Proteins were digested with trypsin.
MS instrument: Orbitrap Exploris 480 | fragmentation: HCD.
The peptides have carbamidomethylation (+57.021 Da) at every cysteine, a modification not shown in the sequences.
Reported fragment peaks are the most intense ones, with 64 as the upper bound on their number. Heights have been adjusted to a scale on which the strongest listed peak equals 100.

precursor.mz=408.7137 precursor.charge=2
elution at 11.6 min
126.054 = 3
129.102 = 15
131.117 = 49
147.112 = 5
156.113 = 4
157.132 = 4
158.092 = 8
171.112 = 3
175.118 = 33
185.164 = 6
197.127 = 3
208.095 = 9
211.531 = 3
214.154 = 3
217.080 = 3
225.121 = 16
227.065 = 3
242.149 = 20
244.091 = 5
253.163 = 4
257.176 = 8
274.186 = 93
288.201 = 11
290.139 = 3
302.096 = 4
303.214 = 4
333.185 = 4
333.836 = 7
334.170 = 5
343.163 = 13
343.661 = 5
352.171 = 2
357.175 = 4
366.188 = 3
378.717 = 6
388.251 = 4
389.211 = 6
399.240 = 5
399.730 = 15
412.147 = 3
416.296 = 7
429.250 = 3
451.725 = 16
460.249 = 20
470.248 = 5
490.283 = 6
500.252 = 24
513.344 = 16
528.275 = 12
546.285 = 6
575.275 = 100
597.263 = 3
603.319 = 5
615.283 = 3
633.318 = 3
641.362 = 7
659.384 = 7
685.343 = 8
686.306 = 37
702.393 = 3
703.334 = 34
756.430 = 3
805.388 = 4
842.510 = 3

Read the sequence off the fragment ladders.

Precursor (2+) at m/z 408.7137: neutral mass 815.413 Da.

Start at 19.018 (water plus a proton) and follow the y series from the C-terminus:
y1 175.118: +156.100 = R
y2 274.186: +99.068 = V
y3 389.211: +115.025 = D
y4 460.249: +71.038 = A
y5 575.275: +115.026 = D
y6 703.334: +128.059 = Q
Gap from the last y ion to MH+: 113.09 = L/I

Stepping through the b ions from the N-terminus, beginning from a proton (1.007):
b2 242.149: +241.142 = a gap that could be L/I + Q
b3 357.175: +115.026 = D

LQDADVR is the matched peptide, and its calculated mass is 815.414 Da. Caveat: nothing in these steps tells L from I.

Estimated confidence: 99%
Fragment ions: y1 175.12 | y2 274.19 | y3 389.21 | y4 460.25 | y5 575.28 | y6 703.33 | y6²⁺ 352.17 | b2 242.15 | b3 357.18 | y1-NH3 158.09 | y6-NH3 686.31 | y6-H2O²⁺ 343.16 | y6-NH3²⁺ 343.66 | b2-NH3 225.12 | a2 214.15 | internal QD 244.09 | internal DAD 302.10